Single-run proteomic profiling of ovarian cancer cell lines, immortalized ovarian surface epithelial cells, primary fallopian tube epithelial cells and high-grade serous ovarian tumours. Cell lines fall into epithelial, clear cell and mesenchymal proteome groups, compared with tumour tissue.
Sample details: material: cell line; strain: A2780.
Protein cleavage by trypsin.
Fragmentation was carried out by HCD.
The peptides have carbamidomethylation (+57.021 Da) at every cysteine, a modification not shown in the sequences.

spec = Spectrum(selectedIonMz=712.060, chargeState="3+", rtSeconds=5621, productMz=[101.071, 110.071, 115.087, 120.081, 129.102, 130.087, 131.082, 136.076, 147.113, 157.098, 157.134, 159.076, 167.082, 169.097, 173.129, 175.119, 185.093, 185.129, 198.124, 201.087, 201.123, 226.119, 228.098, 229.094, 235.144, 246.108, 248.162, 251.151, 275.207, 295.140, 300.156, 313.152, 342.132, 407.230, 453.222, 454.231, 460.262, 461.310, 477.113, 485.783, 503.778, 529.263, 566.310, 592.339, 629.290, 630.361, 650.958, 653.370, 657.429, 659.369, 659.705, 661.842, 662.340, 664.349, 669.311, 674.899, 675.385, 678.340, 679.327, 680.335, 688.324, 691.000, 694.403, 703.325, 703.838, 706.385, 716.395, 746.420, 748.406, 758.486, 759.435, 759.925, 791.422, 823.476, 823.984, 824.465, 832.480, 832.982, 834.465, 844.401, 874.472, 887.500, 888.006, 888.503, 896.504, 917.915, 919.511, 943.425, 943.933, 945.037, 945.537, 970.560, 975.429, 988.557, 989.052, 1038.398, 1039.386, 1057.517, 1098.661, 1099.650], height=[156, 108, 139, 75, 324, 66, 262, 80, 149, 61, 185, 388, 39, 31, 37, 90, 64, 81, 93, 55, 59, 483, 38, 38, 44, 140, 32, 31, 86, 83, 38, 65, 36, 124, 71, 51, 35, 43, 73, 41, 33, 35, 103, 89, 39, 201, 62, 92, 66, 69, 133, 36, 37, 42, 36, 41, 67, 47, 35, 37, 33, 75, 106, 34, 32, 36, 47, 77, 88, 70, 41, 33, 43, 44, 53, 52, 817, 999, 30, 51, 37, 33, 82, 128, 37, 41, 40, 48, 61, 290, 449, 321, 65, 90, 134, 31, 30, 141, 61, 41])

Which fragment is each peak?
{"immonium Q": 101.07, "immonium H": 110.07, "immonium F": 120.08, "y1-H2O": 129.10, "y1-NH3": 130.09, "a2": 131.08, "y1": 147.11, "b2": 159.08, "b3-H2O": 228.10, "b3": 246.11, "y2": 275.21, "internal-SPQ-H2O": 295.14, "internal-SPQ": 313.15, "b9-H2O^2+": 453.22, "y4": 461.31, "y9^2+": 485.78, "internal-PAFHL": 566.31, "y17^3+": 630.36, "y6": 657.43, "y18^3+": 659.37, "y18^3+ isotope": 659.71, "y12^2+": 674.90, "internal-PQPAFH": 678.34, "b13-NH3^2+": 680.34, "internal-PAFHLK": 694.40, "p-NH3^3+": 706.39, "y7": 758.49, "y15-H2O^2+": 823.48, "y15-H2O^2+ isotope": 823.98, "y15^2+": 832.48, "y15^2+ isotope": 832.98, "y16-H2O^2+": 887.50, "y16-NH3^2+": 888.01, "y16-NH3^2+ isotope": 888.50, "y16^2+": 896.50, "y17^2+": 945.04, "y17^2+ isotope": 945.54, "y9": 970.56, "y18^2+": 988.56, "y18^2+ isotope": 989.05, "y10": 1098.66}

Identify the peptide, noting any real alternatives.
SASPQPAFHLKPDTPVSVKK
Certainty: almost certain